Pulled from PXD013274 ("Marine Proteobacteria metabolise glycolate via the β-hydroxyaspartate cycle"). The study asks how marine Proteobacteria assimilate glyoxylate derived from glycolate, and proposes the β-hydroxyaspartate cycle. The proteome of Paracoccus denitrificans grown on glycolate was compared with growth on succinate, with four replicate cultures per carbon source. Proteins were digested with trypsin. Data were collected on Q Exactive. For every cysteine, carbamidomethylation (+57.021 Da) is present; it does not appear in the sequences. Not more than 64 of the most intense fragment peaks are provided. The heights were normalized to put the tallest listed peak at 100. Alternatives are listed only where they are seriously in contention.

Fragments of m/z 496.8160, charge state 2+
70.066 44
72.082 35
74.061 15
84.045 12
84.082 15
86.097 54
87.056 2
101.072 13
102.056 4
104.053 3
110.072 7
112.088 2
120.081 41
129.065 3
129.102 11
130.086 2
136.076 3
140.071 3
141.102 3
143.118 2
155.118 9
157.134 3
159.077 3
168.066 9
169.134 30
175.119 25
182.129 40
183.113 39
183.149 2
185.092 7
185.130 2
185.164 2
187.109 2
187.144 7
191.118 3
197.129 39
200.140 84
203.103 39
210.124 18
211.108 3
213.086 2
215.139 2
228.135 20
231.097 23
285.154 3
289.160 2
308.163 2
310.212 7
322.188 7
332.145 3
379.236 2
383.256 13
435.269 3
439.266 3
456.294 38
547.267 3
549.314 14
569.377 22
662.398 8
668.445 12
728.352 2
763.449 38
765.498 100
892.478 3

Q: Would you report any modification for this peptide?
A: Nope.

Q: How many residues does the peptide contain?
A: 9 residues.

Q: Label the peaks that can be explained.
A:
175.119,y1
456.294,y4
569.377,y5
668.445,y6
765.498,y7
383.256,y7(2+)
228.135,b2
439.266,y4-17
210.124,b2-18
211.108,b2-17
308.163,b3-17
101.072,a1
200.140,a2
157.134,int IA-28
169.134,int VP-28
185.130,int IA
197.129,int VP
310.212,int PVL
70.066,Imm-P
72.082,Imm-V
84.045,Imm-Q-17
86.097,Imm-L/I
112.088,Imm-R-17

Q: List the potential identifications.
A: QVPVLPIAR
How sure: near certain
Lower-ranked matches: none close
Probably co-isolated: TETLNLFR (2+, m/z 497.27): b2 231.097, y2 322.188, b3 332.145, y3 435.269, y4 549.314, y5 662.398, y6 763.449